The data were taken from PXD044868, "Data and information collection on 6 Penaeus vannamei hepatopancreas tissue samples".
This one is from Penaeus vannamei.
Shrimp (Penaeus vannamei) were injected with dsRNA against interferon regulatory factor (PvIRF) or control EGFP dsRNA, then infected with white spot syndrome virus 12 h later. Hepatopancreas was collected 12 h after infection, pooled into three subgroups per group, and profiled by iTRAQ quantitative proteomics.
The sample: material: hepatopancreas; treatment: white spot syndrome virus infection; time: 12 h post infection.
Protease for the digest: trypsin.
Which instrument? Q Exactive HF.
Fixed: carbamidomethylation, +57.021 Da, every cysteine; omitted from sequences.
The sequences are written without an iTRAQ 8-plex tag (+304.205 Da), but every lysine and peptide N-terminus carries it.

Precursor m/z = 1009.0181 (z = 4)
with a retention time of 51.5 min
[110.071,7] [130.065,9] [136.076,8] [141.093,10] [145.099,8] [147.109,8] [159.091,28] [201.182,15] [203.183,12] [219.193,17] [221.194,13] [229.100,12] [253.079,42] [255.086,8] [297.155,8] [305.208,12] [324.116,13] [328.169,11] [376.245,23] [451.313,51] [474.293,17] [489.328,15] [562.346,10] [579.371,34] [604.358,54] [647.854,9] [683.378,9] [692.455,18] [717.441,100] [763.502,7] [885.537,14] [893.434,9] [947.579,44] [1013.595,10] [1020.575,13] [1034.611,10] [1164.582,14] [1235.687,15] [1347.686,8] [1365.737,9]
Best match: AIDIPAQGH(ox)AASGDCIVSGWGALTEGGSSPSALQK
Match probability: 35%
Other candidates: none
Observed mass: 4032.043 Da
Peak identities: {"110.07": "imm(H)", "159.09": "imm(W)", "297.16": "int PAQ", "376.25": "b1", "451.31": "y1", "474.29": "y6²⁺", "489.33": "b2", "562.35": "y2-NH3", "579.37": "y2", "604.36": "b3", "647.85": "b10²⁺", "683.38": "b11²⁺", "692.46": "y3", "717.44": "b4", "763.50": "y4", "885.54": "b6", "947.58": "y6", "1013.60": "b7", "1034.61": "y7", "1235.69": "y10", "1347.69": "y11-NH3", "1365.74": "b11"}